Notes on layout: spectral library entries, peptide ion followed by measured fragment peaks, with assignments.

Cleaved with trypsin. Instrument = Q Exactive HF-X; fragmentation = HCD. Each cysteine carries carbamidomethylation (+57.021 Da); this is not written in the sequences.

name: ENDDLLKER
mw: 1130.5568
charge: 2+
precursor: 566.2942
ions:
  - x: 101.0727
    h: 110
  - x: 102.0568
    h: 175
    annotation: "a1"
  - x: 110.0733
    h: 118
  - x: 120.0826
    h: 85
  - x: 129.0676
    h: 73
  - x: 129.1042
    h: 426
  - x: 130.0884
    h: 79
  - x: 136.0776
    h: 291
  - x: 147.1148
    h: 137
  - x: 173.1310
    h: 84
  - x: 175.1215
    h: 443
    annotation: "y1"
  - x: 181.0639
    h: 67
  - x: 183.1141
    h: 57
  - x: 185.1675
    h: 198
  - x: 187.1108
    h: 68
  - x: 197.1314
    h: 75
  - x: 199.0747
    h: 104
  - x: 201.1261
    h: 137
    annotation: "DL-CO internal"
  - x: 215.1419
    h: 200
  - x: 216.0998
    h: 58
    annotation: "a2"
  - x: 226.0856
    h: 293
    annotation: "b2-H2O"
  - x: 229.1198
    h: 54
    annotation: "DL internal"
  - x: 230.0810
    h: 83
    annotation: "ND internal"
  - x: 243.1375
    h: 98
  - x: 244.0944
    h: 58
    annotation: "b2"
  - x: 262.1556
    h: 83
  - x: 300.9293
    h: 62
  - x: 304.1659
    h: 358
    annotation: "y2"
  - x: 329.7213
    h: 112
    annotation: "y5^2"
  - x: 341.1133
    h: 179
    annotation: "b3-H2O"
  - x: 380.1726
    h: 130
  - x: 387.2363
    h: 147
    annotation: "y6^2"
  - x: 400.1995
    h: 395
  - x: 410.1351
    h: 62
  - x: 432.2626
    h: 561
    annotation: "y3"
  - x: 436.2491
    h: 60
  - x: 444.7489
    h: 120
    annotation: "y7^2"
  - x: 451.2106
    h: 151
  - x: 456.1422
    h: 356
    annotation: "b4-H2O"
  - x: 457.1348
    h: 72
  - x: 459.7214
    h: 103
  - x: 460.2097
    h: 68
  - x: 493.2596
    h: 64
    annotation: "y8-NH3^2"
  - x: 501.7718
    h: 200
    annotation: "y8^2"
  - x: 541.2298
    h: 66
  - x: 545.3483
    h: 575
    annotation: "y4"
  - x: 548.2813
    h: 88
  - x: 548.7754
    h: 104
  - x: 549.2568
    h: 63
  - x: 557.2878
    h: 999
    annotation: "p-H2O^2"
  - x: 569.2264
    h: 72
    annotation: "b5-H2O"
  - x: 591.3151
    h: 75
  - x: 658.4356
    h: 295
    annotation: "y5"
  - x: 659.4283
    h: 66
  - x: 660.3955
    h: 70
  - x: 690.3824
    h: 57
  - x: 693.3110
    h: 78
  - x: 773.4639
    h: 198
    annotation: "y6"
  - x: 805.3613
    h: 191
  - x: 888.4962
    h: 350
    annotation: "y7"
  - x: 890.4521
    h: 89
  - x: 918.4277
    h: 72
  - x: 919.4105
    h: 192
  - x: 1013.5123
    h: 69
Certainty: 99%